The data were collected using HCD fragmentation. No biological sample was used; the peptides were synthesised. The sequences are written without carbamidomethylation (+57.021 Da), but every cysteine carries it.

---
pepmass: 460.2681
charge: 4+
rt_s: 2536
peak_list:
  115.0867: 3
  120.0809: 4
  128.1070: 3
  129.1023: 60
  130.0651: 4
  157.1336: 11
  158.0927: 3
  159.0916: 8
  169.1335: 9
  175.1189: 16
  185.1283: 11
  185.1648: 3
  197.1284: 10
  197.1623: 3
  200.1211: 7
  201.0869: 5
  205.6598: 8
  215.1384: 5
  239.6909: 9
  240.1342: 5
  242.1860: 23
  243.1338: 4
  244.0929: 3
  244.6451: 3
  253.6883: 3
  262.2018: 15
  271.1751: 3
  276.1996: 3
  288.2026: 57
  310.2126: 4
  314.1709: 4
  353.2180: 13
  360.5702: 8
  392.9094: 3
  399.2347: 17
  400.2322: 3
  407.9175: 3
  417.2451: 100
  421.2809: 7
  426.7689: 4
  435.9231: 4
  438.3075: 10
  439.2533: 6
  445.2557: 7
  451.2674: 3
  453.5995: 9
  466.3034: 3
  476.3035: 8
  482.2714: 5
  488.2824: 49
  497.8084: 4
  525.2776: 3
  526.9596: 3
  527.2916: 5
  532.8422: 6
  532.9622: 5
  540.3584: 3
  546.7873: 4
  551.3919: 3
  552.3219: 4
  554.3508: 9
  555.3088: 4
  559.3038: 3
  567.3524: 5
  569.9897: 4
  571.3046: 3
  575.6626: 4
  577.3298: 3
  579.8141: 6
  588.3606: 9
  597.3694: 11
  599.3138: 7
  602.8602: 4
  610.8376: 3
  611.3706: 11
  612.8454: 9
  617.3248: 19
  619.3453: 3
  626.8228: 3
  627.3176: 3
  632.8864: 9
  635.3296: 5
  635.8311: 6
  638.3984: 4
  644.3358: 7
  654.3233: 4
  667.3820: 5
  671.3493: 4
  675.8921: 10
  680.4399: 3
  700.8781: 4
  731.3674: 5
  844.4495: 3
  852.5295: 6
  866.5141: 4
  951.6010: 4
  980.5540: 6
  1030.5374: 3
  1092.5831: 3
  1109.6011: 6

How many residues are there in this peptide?
The peptide is 15 residues long.

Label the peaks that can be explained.
y1 +R (175.1189), y2 +L (288.2026), y3 +E (417.2451), y4 +A (488.2824), y4^2+ (244.6451), y5 +E (617.3248), y6 +N (731.3674), y7 +L (844.4495), y8 +W (1030.5374), y9^2+ +K (579.8141), y10^2+ +E (644.3358), y11^2+ +L (700.8781), y13^3+ +PV (532.9622), y14^3+ +K (575.6626), b2 +LK (242.1860), b4 +PV (438.3075), b5 +L (551.3919), b5^2+ (276.1996), b6 +E (680.4399), b8^2+ +KW (497.8084), b9^2+ +L (554.3508), b10^2+ +N (611.3706), b10^3+ (407.9175), b11^2+ +E (675.8921), y1-NH3 (158.0927), y2-NH3 (271.1751), y3-H2O (399.2347), y3-H2O^2+ (200.1211), y5-H2O (599.3138), y9-NH3^2+ (571.3046), y10-H2O^2+ (635.3296), y10-NH3^2+ (635.8311), b4-NH3 (421.2809), b10-NH3^2+ (602.8602), b11-NH3^2+ (667.3820), int. PV-CO (169.1335), int. PV (197.1284), int. EA (201.0869), int. LE-CO (215.1384), int. LE (243.1338), int. NE (244.0929), int. PVL (310.2126), int. AEL (314.1709), int. PVLE (439.2533), int. PVLEK (567.3524), W immonium (159.0916)

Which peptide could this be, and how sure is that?
LKPVLEKWLNEAELR
How sure: 0.99
Other possibilities: none found

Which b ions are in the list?
b2, b4, b5, b6, b8, b9, b10 and b11.